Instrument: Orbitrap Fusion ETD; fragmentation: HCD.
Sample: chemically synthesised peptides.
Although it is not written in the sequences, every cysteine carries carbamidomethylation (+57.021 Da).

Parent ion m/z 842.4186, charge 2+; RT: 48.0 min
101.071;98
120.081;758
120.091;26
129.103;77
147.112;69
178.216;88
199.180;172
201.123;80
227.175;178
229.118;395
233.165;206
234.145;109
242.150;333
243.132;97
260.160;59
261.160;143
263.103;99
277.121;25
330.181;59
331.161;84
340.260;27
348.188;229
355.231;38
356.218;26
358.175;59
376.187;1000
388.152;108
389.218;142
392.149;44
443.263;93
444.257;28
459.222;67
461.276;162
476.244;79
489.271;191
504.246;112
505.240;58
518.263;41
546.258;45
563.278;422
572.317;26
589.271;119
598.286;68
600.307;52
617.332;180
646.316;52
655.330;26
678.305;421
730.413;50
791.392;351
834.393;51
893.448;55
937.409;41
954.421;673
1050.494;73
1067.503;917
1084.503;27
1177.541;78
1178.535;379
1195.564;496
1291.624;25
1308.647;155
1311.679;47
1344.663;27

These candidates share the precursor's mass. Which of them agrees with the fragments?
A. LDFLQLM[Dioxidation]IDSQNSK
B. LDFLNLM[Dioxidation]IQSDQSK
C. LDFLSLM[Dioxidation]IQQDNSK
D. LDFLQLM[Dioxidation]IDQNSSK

A
Ion matches (b and y): 18 for A, 8 for B, 9 for C and 16 for D.

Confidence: 90%
Interpreted peaks: 101.071 is imm Q; 120.081 is imm F; 129.103 is y1-18; 147.112 is y1; 201.123 is a2; 229.118 is b2; 233.165 is int FL-28; 234.145 is y2; 242.150 is int LQ; 261.160 is int FL; 263.103 is int DF; 277.121 is int LM[Dioxidation]; 330.181 is y3-18; 331.161 is y3-17; 348.188 is y3; 355.231 is int LQL; 358.175 is b3-18; 376.187 is b3; 389.218 is int FLQ; 392.149 is int M[Dioxidation]ID; 459.222 is y4-17; 461.276 is a4; 476.244 is y4; 489.271 is b4; 504.246 is int DFLQ; 505.240 is int LM[Dioxidation]ID; 518.263 is int LQLM[Dioxidation]; 563.278 is y5; 598.286 is y10^2+; 600.307 is b5-17; 617.332 is b5; 646.316 is y11-17^2+; 678.305 is y6; 730.413 is b6; 791.392 is y7; 893.448 is b7; 954.421 is y8; 1067.503 is y9; 1178.535 is y10-17; 1195.564 is y10; 1291.624 is y11-17; 1308.647 is y11